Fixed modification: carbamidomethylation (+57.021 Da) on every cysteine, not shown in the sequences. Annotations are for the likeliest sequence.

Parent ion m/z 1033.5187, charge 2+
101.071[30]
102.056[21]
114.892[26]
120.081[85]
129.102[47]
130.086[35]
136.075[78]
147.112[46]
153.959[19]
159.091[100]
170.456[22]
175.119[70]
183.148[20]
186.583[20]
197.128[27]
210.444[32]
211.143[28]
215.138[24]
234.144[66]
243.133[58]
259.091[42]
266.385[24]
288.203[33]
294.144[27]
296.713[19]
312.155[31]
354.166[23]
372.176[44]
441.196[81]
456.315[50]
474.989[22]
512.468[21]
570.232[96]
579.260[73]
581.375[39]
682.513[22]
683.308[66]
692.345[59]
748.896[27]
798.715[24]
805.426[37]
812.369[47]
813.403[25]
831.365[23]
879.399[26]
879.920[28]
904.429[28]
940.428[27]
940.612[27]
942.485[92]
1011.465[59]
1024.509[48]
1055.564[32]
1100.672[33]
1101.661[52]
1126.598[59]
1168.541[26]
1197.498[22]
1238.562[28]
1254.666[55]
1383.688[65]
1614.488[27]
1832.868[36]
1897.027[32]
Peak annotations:
147.112	y1
234.144	y2
579.260	y5
692.345	y6
805.426	y7
942.485	y8
1055.564	y9
1126.598	y10
1254.666	y11
1383.688	y12
748.896	y13++
312.155	b3
441.196	b4
570.232	b5
812.369	b7
940.428	b8
1011.465	b9
1832.868	b16
129.102	y1-H2O
130.086	y1-NH3
294.144	b3-H2O
1024.509	prec-H2O++
215.138	LE-CO internal
243.133	LE internal
259.091	EE internal
354.166	LEE-H2O internal
372.176	LEE internal
101.071	imm. Q
102.056	imm. E
Call: (-17.03)-QSLEELEQAIHLLSEESK, firm
Mods: cyclisation to pyroglutamate on the N-terminus
Molecular formula: C89H144N22O34
Backbone bonds with an ion: 13 of 17
Order not fixed by the main ion series: Q1-L3, S14-E16

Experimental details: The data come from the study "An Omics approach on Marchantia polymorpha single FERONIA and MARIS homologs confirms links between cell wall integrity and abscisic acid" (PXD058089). Taxon: Marchantia polymorpha. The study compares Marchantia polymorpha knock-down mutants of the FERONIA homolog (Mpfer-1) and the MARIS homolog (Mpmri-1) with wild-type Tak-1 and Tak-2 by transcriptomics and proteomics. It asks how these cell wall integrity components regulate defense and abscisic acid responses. The digestion used trypsin. Instrument: Q Exactive Plus, HCD.